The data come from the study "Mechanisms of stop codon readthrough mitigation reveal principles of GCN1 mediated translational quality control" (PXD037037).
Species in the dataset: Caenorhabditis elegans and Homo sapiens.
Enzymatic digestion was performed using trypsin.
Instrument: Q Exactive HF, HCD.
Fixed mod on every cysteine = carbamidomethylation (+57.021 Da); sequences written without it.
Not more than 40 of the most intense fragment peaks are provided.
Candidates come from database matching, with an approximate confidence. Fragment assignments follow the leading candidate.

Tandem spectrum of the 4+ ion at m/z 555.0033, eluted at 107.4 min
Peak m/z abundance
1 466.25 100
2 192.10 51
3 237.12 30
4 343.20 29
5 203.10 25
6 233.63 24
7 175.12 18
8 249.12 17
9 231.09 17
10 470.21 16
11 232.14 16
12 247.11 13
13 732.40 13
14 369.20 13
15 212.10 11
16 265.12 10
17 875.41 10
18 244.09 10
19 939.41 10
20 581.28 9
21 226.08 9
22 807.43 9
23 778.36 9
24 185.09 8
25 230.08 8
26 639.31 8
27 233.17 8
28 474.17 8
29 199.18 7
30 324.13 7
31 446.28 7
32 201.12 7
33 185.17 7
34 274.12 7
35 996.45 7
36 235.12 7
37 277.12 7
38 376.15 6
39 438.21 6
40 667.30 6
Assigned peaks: [(175.12, "y1"), (232.14, "y2"), (369.20, "y3"), (466.25, "y4"), (233.63, "y4²⁺"), (581.28, "y5"), (939.41, "y8"), (470.21, "y8²⁺"), (265.12, "b2"), (778.36, "y7-CH4SO"), (875.41, "y8-CH4SO"), (438.21, "y8-CH4SO²⁺"), (247.11, "b2-H2O"), (376.15, "b3-H2O"), (237.12, "a2"), (212.10, "internal PN"), (235.12, "internal PH"), (249.12, "internal EF-CO"), (277.12, "internal EF"), (324.13, "internal GEH"), (474.17, "internal PNM(ox)D")]
What it could be: {"YTEFLGEHGPFPNM(ox)DPHGR": 0.90}
Molecular formula: C99H137N27O30S
Intensity explained: 59%
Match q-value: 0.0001
Taxon: Caenorhabditis elegans
Observed mass: 2215.984 Da
Residues the ladder does not order: Y1-T2, E3-F11, P12-M14